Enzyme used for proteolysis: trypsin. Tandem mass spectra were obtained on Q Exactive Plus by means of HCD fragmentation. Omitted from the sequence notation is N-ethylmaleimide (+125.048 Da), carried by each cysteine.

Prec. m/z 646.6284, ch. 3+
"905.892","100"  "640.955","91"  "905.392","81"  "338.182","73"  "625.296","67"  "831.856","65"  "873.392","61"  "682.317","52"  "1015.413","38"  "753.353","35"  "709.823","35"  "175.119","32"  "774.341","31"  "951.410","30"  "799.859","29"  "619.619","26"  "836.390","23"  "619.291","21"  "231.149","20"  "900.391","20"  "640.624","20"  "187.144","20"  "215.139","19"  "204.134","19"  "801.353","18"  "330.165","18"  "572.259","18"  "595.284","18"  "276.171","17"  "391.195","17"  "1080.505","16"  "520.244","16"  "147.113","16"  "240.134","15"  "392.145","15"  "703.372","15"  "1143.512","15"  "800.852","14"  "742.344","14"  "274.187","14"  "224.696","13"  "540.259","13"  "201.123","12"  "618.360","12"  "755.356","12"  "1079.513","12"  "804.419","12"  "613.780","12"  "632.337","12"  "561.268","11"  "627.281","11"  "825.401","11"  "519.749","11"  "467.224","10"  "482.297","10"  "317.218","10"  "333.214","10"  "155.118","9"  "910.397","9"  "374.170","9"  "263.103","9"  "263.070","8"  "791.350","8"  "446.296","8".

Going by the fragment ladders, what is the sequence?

With a charge of 3+, the precursor at m/z 646.6284 amounts to 1936.863 Da as a neutral molecule.

The y ions, taken from the C-terminus, build up from water plus a proton (19.018):
y1 175.119: +156.101 = R
y2 338.182: +163.063 = Y
y3 467.224: +129.042 = E
y4 595.284: +128.060 = Q
y5 682.317: +87.033 = S
y6 753.353: +71.036 = A
y7 900.391: +147.038 = M(+15.99)
y8 1015.413: +115.022 = D
y9 1143.512: +128.099 = K
Delta (MH+ - last y): 794.36 = a gap of unknown composition

b series | from N-terminus | start H+ (1.007):
b2 276.171: +275.164 = tentatively F + K, order unknown
b3 391.195: +115.024 = D
b4 520.244: +129.049 = E

From b 520.244, y 1143.512 and the neutral mass: 275.12 = tentatively F + Q, or K + M(+15.99), order unknown

Partial sequence: [275.164 Da]DE[275.12 Da]KDM(+15.99)ASQEYR.

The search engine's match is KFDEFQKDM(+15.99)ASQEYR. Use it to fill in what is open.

Gap 275.164 -> KF (275.163)
Gap 275.12 -> FQ (275.127)
Its calculated mass is 1936.863 Da, and the precursor gives 1936.863.

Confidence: almost certain
Annotation: 175.12 y1, 263.07 int DM(+15.99), 263.10 int FD, 276.17 b2, 338.18 y2, 374.17 b3-NH3, 391.20 b3, 392.15 int FDE, 467.22 y3, 519.75 b8++, 520.24 b4, 540.26 y9-CH4SO++, 572.26 y9++, 595.28 y4, 625.30 parent-CH4SO+++, 627.28 y10-H2O++, 640.62 parent-H2O+++, 640.96 parent-NH3+++, 682.32 y5, 709.82 y11++, 742.34 y12-CH4SO++, 753.35 y6, 774.34 y12++, 799.86 y13-CH4SO++, 800.85 b13++, 801.35 b13++ iso1, 831.86 y13++, 836.39 y7-CH4SO, 873.39 y14-CH4SO++, 900.39 y7, 905.39 y14++, 905.89 y14++ iso1, 1015.41 y8, 1079.51 y9-CH4SO, 1143.51 y9